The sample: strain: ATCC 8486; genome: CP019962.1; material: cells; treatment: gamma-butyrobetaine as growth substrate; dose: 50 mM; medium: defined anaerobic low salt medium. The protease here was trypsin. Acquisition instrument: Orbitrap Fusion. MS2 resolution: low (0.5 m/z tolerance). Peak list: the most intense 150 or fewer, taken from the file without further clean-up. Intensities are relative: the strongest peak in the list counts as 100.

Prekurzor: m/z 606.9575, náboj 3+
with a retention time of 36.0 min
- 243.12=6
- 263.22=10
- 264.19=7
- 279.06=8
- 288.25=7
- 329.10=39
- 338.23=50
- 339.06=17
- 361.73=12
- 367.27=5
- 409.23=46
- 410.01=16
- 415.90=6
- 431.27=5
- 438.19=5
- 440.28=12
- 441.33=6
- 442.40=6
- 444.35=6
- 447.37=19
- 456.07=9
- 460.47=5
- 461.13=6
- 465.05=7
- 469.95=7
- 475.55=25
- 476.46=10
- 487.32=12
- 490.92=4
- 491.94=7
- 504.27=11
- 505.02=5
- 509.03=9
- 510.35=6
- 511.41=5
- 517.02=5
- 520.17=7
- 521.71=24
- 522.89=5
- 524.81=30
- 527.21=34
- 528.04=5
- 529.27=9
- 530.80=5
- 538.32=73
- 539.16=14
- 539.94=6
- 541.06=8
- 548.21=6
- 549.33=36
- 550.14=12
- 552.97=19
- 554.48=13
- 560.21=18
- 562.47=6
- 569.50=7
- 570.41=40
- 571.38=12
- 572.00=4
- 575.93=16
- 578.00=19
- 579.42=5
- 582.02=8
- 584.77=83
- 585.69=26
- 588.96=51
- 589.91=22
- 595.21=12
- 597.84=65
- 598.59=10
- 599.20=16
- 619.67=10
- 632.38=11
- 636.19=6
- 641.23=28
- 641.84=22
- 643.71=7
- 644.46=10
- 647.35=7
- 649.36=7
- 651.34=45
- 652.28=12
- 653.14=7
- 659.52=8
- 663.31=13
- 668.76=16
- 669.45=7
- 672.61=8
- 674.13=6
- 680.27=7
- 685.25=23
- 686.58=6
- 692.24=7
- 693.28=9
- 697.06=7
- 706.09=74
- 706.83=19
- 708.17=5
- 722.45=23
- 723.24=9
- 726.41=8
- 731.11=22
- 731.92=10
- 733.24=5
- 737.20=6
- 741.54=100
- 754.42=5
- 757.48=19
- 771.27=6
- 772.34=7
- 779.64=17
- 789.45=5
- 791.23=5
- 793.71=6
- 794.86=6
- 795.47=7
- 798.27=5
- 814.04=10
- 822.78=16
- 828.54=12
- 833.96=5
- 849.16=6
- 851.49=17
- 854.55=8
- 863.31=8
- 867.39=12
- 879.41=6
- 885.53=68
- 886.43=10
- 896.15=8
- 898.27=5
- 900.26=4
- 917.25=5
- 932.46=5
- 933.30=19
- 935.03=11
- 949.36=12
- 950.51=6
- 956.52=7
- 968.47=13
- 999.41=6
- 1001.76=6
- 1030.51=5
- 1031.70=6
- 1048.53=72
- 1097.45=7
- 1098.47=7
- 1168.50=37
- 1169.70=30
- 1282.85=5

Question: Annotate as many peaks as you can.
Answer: 338.23 -> y2, 409.23 -> y3, 538.32 -> y4, 651.34 -> y5, 722.45 -> y6, 361.73 -> y6++, 851.49 -> y7, 243.12 -> b2, 447.37 -> b4, 548.21 -> b5, 663.31 -> b6, 968.47 -> b9, 1097.45 -> b10, 549.33 -> b10++, 1168.50 -> b11, 584.77 -> b11++, 641.23 -> b12++, 706.09 -> b13++, 741.54 -> b14++, 440.28 -> b8-H2O++, 575.93 -> b11-H2O++, 632.38 -> b12-H2O++, 814.04 -> b15-H2O++, 539.16 -> y4 isotope, 652.28 -> y5 isotope, 1169.70 -> b11 isotope

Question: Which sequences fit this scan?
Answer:
#1 IEGFTDFSAEALEAYR	99%